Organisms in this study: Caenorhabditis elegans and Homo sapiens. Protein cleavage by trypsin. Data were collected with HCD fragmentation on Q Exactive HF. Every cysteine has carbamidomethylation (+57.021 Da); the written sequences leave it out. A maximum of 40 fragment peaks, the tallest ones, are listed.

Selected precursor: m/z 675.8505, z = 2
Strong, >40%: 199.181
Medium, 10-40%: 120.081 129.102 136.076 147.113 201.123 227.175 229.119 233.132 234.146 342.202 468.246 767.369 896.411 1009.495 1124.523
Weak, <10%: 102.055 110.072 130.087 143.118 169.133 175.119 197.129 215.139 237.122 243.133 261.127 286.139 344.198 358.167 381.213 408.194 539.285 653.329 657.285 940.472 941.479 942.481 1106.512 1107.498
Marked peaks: 147.113 [y1] | 234.146 [y2] | 381.213 [y3] | 468.246 [y4] | 539.285 [y5] | 653.329 [y6] | 767.369 [y7] | 896.411 [y8] | 1009.495 [y9] | 1124.523 [y10] | 227.175 [b2] | 342.202 [b3] | 129.102 [y1-18] | 130.087 [y1-17] | 1106.512 [y10-18] | 1107.498 [y10-17] | 199.181 [a2] | 201.123 [int ID-28] | 215.139 [int LE-28] | 229.119 [int ID] | 243.133 [int LE] | 102.055 [immonium E] | 120.081 [immonium F]
Best candidate: LIDLENNASFSK (almost certain)
Theoretical neutral mass: 1349.6827 Da
Share of listed intensity explained: 77%
Bond coverage: 10 of 11
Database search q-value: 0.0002
From protein: PUM-HD domain-containing protein (puf-3, Q9U2G4)